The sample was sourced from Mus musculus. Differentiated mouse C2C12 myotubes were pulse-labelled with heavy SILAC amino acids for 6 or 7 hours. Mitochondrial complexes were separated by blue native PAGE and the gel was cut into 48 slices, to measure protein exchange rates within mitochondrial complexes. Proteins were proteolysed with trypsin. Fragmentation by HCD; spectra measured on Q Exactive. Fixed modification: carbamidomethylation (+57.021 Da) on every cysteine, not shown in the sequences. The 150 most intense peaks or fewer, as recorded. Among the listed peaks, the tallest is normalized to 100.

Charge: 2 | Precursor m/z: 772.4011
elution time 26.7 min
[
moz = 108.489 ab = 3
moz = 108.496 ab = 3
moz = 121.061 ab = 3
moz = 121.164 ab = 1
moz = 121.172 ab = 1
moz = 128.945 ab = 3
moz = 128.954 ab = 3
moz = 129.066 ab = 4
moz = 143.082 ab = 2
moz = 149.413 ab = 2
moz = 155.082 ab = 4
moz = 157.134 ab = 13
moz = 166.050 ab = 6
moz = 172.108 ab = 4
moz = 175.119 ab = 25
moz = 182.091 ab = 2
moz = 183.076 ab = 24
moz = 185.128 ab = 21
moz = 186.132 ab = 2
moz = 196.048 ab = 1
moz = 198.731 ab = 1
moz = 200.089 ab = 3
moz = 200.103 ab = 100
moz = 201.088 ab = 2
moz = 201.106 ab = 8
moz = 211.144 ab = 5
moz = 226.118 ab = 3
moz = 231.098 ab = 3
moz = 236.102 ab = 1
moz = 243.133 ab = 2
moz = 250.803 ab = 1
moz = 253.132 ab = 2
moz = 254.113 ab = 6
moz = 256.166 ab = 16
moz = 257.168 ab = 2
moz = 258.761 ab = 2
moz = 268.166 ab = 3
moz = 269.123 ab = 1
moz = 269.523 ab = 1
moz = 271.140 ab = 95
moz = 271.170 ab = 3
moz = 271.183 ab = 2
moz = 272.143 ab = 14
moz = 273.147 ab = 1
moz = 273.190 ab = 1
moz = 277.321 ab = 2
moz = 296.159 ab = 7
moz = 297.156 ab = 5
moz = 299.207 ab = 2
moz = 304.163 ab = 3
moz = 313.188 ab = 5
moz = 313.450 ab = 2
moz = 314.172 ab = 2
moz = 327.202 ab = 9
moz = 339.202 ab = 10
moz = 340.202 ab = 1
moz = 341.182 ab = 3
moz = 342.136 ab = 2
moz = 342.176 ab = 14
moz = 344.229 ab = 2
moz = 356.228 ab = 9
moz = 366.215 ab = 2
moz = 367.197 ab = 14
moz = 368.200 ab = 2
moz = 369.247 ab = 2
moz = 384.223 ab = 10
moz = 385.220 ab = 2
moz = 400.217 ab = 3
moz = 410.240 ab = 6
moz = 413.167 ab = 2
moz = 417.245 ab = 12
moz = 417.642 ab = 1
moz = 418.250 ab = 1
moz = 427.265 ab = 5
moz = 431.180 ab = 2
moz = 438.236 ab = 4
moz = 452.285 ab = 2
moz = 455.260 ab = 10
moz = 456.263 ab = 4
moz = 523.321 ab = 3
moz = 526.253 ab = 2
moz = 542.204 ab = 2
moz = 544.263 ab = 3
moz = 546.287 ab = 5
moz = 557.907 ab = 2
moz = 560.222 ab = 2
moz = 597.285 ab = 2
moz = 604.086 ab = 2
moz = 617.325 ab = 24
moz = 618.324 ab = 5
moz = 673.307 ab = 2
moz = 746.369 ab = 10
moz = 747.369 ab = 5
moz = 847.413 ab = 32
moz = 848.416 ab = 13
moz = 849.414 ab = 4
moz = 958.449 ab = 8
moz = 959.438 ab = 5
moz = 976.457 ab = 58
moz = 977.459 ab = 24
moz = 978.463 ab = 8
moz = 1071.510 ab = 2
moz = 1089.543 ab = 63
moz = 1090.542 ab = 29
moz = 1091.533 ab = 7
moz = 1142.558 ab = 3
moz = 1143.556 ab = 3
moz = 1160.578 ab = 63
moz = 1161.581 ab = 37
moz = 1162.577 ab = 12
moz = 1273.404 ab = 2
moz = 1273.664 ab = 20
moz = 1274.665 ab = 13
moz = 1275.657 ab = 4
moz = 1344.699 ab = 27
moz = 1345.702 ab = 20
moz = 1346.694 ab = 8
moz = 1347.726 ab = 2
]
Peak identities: y1+ +R = 175.119; y2+ +E = 304.163; y3+ +L = 417.245; y4+ +E = 546.287; y5+ +A = 617.325; y6+ +E = 746.369; y7+ +T = 847.413; y8+ +E = 976.457; y9+ +I = 1089.543; y10+ +A = 1160.578; y11+ +L = 1273.664; y12+ +A = 1344.699; b2+ +AQ = 200.103; b3+ +A = 271.140; b4+ +L = 384.223; b5+ +A = 455.260; y3-NH3+ = 400.217; y8-H2O+ = 958.449; y8-NH3+ = 959.438; y10-H2O+ = 1142.558; y10-NH3+ = 1143.556; b2-H2O+ = 182.091; b2-NH3+ = 183.076; b3-H2O+ = 253.132; b3-NH3+ = 254.113; b4-H2O+ = 366.215; b4-NH3+ = 367.197; b5-NH3+ = 438.236; a2+ = 172.108; a4+ = 356.228; a5+ = 427.265; int AL-CO = 157.134; int AL = 185.128; int EA = 201.088; int ET = 231.098; int IE = 243.133; int ALA = 256.166; int AIE-H2O = 296.159; int QAL = 313.188; int AIE = 314.172; int ALAI = 369.247; int ETEA = 431.180; int AL 13C = 186.132; b2+ 13C = 201.106; int ALA 13C = 257.168; b3+ 13C = 272.143; b3+ 13C2 = 273.147; b4-NH3+ 13C = 368.200; y3+ 13C = 418.250; b5+ 13C = 456.263; y5+ 13C = 618.324; y6+ 13C = 747.369; y7+ 13C = 848.416; y7+ 13C2 = 849.414; y8+ 13C = 977.459; y8+ 13C2 = 978.463; y9+ 13C = 1090.542; y10+ 13C = 1161.581; y10+ 13C2 = 1162.577; y11+ 13C = 1274.665; y12+ 13C = 1345.702; y12+ 13C2 = 1346.694
Call: AQALAIETEAELER (0.99)
Modifications: none
Molecular formula: C65H110N18O25
Matched intensity: 85%
Cleavages seen: 12 of 13
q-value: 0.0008
Precursor neutral mass: 1542.788 Da
Stretches of unproven order: A1-Q2